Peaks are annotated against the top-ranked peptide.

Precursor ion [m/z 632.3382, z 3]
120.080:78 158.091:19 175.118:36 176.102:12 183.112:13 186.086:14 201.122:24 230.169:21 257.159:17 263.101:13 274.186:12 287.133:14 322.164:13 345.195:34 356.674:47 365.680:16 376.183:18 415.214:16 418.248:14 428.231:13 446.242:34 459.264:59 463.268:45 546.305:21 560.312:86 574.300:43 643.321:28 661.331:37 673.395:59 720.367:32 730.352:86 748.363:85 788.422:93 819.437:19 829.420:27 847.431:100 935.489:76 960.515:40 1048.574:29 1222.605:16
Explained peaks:
* 175.118 = y1 +R
* 274.186 = y2 +V
* 459.264 = y4 +GQ
* 560.312 = y5 +T
* 673.395 = y6 +I
* 788.422 = y7 +D
* 935.489 = y8 +F
* 1048.574 = y9 +L
* 345.195 = b1 +[TMT6plex]-D
* 446.242 = b2 +T
* 574.300 = b3 +Q
* 661.331 = b4 +S
* 748.363 = b5 +S
* 847.431 = b6 +V
* 960.515 = b7 +L
* 1222.605 = b9 +FD
* 158.091 = y1-NH3
* 257.159 = y2-NH3
* 428.231 = b2-H2O
* 643.321 = b4-H2O
* 730.352 = b5-H2O
* 829.420 = b6-H2O
* 418.248 = a2
* 546.305 = a3
* 720.367 = a5
* 819.437 = a6
* 186.086 = internal GQ
* 263.101 = internal FD
* 287.133 = internal TGQ
* 376.183 = internal LFD
* 120.080 = imm(F)
* 230.169 = cleaved tag
ID: [TMT6plex]-DTQSSVLFDITGQVR (near certain, 99%)
Share of listed intensity explained: 87%
Bonds covered: 13 of 14
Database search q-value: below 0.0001
Source protein: Major vault protein (Mvp, Q62667)
Location: 68-82
Neutral mass: 1893.993 Da

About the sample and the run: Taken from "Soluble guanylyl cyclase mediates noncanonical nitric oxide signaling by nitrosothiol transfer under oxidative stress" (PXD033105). Species in the dataset: Mus musculus and Rattus norvegicus. The protease here was trypsin. Acquisition was done on Q Exactive HF.